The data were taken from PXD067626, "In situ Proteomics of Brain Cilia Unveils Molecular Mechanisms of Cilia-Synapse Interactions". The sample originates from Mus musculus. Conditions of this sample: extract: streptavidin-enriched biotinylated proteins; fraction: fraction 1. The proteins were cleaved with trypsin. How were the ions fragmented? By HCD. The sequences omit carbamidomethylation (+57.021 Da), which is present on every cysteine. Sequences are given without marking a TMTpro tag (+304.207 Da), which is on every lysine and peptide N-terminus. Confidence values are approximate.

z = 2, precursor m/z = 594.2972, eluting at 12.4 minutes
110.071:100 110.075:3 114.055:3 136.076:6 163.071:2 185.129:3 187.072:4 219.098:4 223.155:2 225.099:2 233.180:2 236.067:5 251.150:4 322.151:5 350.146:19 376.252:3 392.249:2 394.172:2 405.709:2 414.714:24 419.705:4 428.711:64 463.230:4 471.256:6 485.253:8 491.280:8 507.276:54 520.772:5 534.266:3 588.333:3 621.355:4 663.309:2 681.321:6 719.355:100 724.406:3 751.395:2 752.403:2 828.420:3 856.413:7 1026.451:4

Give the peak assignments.
219.098 -> y2; 681.321 -> y6; 392.249 -> b1; 507.276 -> b2; 719.355 -> b4; 856.413 -> b5; 428.711 -> b5++; 485.253 -> b6++; 520.772 -> b7++; 663.309 -> y6-H2O; 419.705 -> b5-H2O++; 828.420 -> a5; 185.129 -> int(LA); 223.155 -> int(HL-CO); 251.150 -> int(HL); 350.146 -> int(PDH); 463.230 -> int(PDHL); 534.266 -> int(PDHLA); 110.071 -> imm(H)

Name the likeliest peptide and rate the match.
1. SDPDHLAE [95%]

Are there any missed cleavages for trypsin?
No missed cleavages.